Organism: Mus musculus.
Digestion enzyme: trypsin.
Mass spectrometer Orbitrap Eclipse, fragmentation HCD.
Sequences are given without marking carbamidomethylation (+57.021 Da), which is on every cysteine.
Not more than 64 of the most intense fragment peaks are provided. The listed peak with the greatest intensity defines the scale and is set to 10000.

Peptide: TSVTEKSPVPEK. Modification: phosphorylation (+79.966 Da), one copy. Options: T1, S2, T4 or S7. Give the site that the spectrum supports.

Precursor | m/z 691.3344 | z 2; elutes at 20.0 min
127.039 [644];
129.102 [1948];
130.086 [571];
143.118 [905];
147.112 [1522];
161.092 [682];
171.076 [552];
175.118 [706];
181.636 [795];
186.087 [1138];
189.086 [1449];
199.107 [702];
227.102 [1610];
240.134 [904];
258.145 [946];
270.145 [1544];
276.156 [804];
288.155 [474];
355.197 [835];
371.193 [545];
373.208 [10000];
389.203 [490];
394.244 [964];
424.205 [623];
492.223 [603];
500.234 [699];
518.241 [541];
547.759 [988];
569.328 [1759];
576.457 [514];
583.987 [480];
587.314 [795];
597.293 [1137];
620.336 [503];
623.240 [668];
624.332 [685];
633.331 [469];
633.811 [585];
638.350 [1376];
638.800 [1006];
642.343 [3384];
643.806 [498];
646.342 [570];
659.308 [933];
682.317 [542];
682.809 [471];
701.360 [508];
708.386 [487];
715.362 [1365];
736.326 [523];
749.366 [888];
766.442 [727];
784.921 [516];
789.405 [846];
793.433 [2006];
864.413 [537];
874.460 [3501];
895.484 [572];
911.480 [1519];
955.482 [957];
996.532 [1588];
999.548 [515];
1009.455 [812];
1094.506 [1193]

So it is S7: TSVTEKS(+79.97)PVPEK. Ion evidence (b5+ at 518.241, b6+ at 646.342 and y7+ at 864.413) fits S7, not T4. The evidence from b2+ at 189.086, y10++ at 597.293 and y9+ at 1094.506 fits S7 and not S2. The evidence from b2+ at 189.086, y10++ at 597.293 and y9+ at 1094.506 fits S7 and not T1.

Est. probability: 99%
Peak identities: y1+ +K at 147.112; y2+ +E at 276.156; y3+ +P at 373.208; y5+ +PV at 569.328; y6+ +S(+79.97) at 736.326; y7+ +K at 864.413; y9+ +TE at 1094.506; y9++ at 547.759; y10++ +V at 597.293; b2+ +TS at 189.086; b3+ +V at 288.155; b4+ +T at 389.203; b5+ +E at 518.241; b6+ +K at 646.342; b9+ +S(+79.97)PV at 1009.455; y1-H2O+ at 129.102; y1-NH3+ at 130.086; y2-H2O+ at 258.145; y3-H2O+ at 355.197; y6-H3PO4+ at 638.350; y7-H3PO4+ at 766.442; y7-NH3++ at 424.205; y8-H3PO4+ at 895.484; y9-H3PO4+ at 996.532; b2-H2O+ at 171.076; b3-H2O+ at 270.145; b4-H2O+ at 371.193; b5-H2O+ at 500.234; b7-H3PO4+ at 715.362; b9-H3PO4+ at 911.480; a2+ at 161.092; prec-H3PO4++ at 642.343; internal PE-CO at 199.107; internal PE at 227.102; internal KS(+79.97)PV at 492.223